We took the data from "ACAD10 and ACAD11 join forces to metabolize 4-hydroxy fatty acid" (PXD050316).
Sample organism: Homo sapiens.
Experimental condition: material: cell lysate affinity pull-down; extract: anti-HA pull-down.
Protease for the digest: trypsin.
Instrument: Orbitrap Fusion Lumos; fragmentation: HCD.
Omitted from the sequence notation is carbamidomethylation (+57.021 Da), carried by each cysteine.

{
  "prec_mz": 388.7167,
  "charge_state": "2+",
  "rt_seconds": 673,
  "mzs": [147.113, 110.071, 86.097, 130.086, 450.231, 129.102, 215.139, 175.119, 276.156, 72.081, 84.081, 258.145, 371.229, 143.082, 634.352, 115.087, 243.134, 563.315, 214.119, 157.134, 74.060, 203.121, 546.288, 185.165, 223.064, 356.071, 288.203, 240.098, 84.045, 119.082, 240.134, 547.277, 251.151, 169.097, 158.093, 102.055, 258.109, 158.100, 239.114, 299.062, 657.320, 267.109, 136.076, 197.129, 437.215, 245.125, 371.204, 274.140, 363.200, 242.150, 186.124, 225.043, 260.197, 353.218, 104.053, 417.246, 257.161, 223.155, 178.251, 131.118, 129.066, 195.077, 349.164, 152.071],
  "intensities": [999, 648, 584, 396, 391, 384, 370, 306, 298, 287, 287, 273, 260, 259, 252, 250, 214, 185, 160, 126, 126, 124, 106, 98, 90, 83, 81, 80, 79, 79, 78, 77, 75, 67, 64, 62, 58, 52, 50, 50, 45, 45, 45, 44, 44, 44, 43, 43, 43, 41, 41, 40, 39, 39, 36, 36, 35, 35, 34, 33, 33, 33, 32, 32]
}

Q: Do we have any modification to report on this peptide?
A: No modification to report.

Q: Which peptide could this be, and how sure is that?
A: AAAISTSR - 99%

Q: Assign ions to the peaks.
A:
immonium T 74.060
immonium L/I 86.097
a(2) 115.087
b(2) 143.082
y(1)-NH3 158.093
y(1) 175.119
a(3) 186.124
b(3) 214.119
y(2)-NH3 245.125
y(3) 363.200
y(4) 450.231
y(5)-NH3 546.288
y(5) 563.315
y(6) 634.352

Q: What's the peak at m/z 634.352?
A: The ion observed at m/z 634.352 is y(6). It represents the last 6 residues (AISTSR), charge 1+.